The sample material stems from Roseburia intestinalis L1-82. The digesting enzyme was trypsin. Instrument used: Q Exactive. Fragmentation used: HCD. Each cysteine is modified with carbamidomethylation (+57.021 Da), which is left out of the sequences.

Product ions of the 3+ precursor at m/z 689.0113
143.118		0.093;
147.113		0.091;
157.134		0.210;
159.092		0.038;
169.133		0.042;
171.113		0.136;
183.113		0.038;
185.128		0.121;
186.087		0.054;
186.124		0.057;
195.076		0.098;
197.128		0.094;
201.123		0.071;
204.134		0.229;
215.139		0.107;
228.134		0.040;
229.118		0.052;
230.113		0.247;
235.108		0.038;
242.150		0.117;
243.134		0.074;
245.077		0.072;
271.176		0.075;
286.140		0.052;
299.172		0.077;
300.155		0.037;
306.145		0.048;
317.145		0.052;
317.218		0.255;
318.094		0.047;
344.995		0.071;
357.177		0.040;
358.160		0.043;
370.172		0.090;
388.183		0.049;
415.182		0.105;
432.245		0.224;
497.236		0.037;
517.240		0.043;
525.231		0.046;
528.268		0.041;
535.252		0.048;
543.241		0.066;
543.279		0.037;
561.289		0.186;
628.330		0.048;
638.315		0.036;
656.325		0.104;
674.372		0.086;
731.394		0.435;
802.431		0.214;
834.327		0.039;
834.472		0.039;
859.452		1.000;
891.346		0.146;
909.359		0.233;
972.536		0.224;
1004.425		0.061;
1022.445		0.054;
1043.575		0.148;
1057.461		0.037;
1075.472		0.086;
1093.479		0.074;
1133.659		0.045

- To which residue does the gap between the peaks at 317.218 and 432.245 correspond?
  The spacing of 115.027 matches aspartate (D), whose residue mass is 115.027.

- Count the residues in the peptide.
  Its length is 21 residues.

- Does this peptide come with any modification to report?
  None.

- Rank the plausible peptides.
  - TQSAFSDDGLAIGAGLEDLGK (confidence 0.99)

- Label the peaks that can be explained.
  y1 = 147.113 | y2 = 204.134 | y3 = 317.218 | y4 = 432.245 | y5 = 561.289 | y6 = 674.372 | y7 = 731.394 | y8 = 802.431 | y9 = 859.452 | y10 = 972.536 | y11 = 1043.575 | b2 = 230.113 | b3 = 317.145 | b4 = 388.183 | b5 = 535.252 | b9 = 909.359 | b10 = 1022.445 | b11 = 1093.479 | y2-H2O = 186.124 | y5-H2O = 543.279 | b4-H2O = 370.172 | b5-H2O = 517.240 | b8-H2O = 834.327 | b9-H2O = 891.346 | b10-H2O = 1004.425 | b11-H2O = 1075.472 | int(GL-CO) = 143.118 | int(LA-CO) = 157.134 | int(GL) = 171.113 | int(LA) = 185.128 | int(GAG) = 186.087 | int(DL-CO) = 201.123 | int(LE-CO) = 215.139 | int(DL) = 229.118 | int(FS) = 235.108 | int(GLA) = 242.150 | int(LE) = 243.134 | int(ED) = 245.077 | int(DGL) = 286.140 | int(IGAG) = 299.172 | int(GLE) = 300.155 | int(SAF) = 306.145 | int(SDD) = 318.094 | int(DGLA) = 357.177 | int(LED) = 358.160 | int(GLED) = 415.182

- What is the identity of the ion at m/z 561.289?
  The annotation at m/z 561.289 is y5, which stands for the last 5 residues (EDLGK), charge 1+.

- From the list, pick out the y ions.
  y1, y2, y3, y4, y5, y6, y7, y8, y9, y10 and y11.

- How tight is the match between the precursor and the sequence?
  Calc. m/z 689.0077, error +5.3 ppm.